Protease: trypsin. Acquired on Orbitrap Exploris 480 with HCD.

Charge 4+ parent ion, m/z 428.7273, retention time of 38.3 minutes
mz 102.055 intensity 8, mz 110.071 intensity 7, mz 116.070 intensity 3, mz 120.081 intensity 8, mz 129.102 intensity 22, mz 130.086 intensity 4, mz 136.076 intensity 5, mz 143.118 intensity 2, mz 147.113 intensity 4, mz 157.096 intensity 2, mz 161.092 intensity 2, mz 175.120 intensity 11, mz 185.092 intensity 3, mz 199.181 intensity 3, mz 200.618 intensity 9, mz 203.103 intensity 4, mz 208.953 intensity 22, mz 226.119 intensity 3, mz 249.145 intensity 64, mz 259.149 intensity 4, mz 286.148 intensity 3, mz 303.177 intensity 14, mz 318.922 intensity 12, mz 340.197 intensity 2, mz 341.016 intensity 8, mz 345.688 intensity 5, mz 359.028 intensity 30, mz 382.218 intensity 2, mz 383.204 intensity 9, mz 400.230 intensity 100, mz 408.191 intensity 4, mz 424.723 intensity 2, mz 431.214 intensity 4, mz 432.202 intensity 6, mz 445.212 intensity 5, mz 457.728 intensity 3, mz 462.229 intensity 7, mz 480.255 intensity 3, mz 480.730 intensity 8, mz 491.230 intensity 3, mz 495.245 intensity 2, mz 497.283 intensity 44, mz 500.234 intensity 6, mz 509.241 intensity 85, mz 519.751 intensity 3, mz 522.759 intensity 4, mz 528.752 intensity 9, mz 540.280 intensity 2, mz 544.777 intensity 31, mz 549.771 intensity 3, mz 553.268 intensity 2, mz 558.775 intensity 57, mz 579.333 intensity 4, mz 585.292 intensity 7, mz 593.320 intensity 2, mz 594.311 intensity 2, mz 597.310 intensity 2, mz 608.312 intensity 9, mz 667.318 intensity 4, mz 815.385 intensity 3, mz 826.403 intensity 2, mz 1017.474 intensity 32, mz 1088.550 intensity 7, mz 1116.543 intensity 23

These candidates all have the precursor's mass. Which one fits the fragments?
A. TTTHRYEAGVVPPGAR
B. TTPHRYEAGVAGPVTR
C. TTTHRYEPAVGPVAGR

The peptide is TTTHRYEAGVVPPGAR (A).

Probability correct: 0.99
Assigned peaks: immonium E = 102.055; immonium H = 110.071; internal GV-CO = 129.102; immonium Y = 136.076; internal GV = 157.096; y1 = 175.120; b2-H2O = 185.092; y4²⁺ = 200.618; b2 = 203.103; internal PGA = 226.119; y5²⁺ = 249.145; y3-NH3 = 286.148; y3 = 303.177; y4-H2O = 382.218; y4-NH3 = 383.204; y4 = 400.230; b7²⁺ = 445.212; y5-NH3 = 480.255; b8²⁺ = 480.730; y5 = 497.283; b9-H2O²⁺ = 500.234; b9²⁺ = 509.241; b10-H2O²⁺ = 549.771; b10²⁺ = 558.775; b5 = 597.310; b11²⁺ = 608.312; b9 = 1017.474; a10 = 1088.550; b10 = 1116.543